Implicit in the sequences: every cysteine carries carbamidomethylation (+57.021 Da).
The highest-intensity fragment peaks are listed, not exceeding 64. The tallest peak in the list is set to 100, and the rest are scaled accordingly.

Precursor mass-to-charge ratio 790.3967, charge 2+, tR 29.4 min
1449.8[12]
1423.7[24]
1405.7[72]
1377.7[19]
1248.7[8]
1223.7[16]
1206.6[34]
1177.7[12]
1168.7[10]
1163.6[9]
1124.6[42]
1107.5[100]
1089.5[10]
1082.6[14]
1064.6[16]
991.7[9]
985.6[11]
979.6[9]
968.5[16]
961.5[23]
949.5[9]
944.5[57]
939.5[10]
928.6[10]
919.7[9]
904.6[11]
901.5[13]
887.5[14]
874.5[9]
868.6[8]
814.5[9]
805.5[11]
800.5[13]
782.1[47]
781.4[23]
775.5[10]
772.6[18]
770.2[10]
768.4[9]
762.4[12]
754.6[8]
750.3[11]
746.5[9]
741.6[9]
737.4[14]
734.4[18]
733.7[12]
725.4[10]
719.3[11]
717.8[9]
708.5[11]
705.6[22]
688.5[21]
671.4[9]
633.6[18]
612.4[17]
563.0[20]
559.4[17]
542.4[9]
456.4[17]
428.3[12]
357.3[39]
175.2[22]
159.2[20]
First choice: LGWVYGSEERVER
Confidence: secure
Modifications: none | Chemical formula: C70H106N20O22 | Calculated monoisotopic mass: 1578.7791 Da | Error: -0.1 ppm | Share of listed intensity explained: 57% | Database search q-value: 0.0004 | Measured neutral mass: 1578.779 Da | Stretches of unproven order: L1-G2, S7-E8, V11-E12
Marked peaks: y1 175.2, y4 559.4, y5 688.5, y7 904.6, y8 961.5, y9 1124.6, y9²⁺ 563.0, y10 1223.7, y10²⁺ 612.4, y11²⁺ 705.6, b3 357.3, b4 456.4, b10 1177.7, b12 1405.7, y4-NH3 542.4, y6-NH3 800.5, y8-NH3 944.5, y9-NH3 1107.5, y10-NH3 1206.6, y12-NH3 1449.8, b8-H2O 874.5, a4 428.3, a11 1248.7, precursor-H2O²⁺ 781.4, immonium W 159.2

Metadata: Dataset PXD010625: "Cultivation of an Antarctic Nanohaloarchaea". The sample: run type: fraction series; organism: Candidatus Nanohaloarchaeum antarcticus with Halorubrum lacusprofundi (enrichment co-culture); material: cells (whole cell protein extract); extract: SDS-PAGE gel slice, in-gel trypsin digest; fraction: gel slice below 52 kDa. Proteolysis: trypsin. Instrument of acquisition: Orbitrap Fusion Lumos. Fragment tolerance: 0.5 m/z.